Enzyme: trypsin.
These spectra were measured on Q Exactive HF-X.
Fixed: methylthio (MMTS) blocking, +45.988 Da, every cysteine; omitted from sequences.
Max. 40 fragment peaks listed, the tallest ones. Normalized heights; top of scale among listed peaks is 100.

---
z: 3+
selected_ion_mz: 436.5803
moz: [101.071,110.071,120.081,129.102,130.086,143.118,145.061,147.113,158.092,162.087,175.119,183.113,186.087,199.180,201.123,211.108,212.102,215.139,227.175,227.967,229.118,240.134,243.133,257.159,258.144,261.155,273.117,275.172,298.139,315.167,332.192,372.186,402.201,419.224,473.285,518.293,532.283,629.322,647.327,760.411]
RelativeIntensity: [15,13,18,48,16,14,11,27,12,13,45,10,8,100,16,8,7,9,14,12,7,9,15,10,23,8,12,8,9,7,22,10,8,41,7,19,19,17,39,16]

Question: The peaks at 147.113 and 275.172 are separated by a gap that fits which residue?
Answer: The two peaks differ by 128.059; this matches glutamine (Q), residue mass 128.059.

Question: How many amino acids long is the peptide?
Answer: Number of residues: 13.

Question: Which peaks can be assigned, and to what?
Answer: 147.113 y1 +K, 275.172 y2 +Q, 332.192 y3 +G, 532.283 y5 +AE, 629.322 y6 +P, 315.167 y6++, 186.087 b2 +AN, 129.102 y1-H2O, 130.086 y1-NH3, 257.159 y2-H2O, 258.144 y2-NH3, 158.092 a2, 298.139 int. PAE, 101.071 imm Q

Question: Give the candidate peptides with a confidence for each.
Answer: ANAPLVIPAEGQK
Reliability: high
Other possibilities: none close

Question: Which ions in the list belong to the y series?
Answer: y1, y2, y3, y5 and y6.

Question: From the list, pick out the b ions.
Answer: b2.

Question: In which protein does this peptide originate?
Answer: Unconventional myosin-VIIb (MYO7B, Q6PIF6), residues 880 to 892.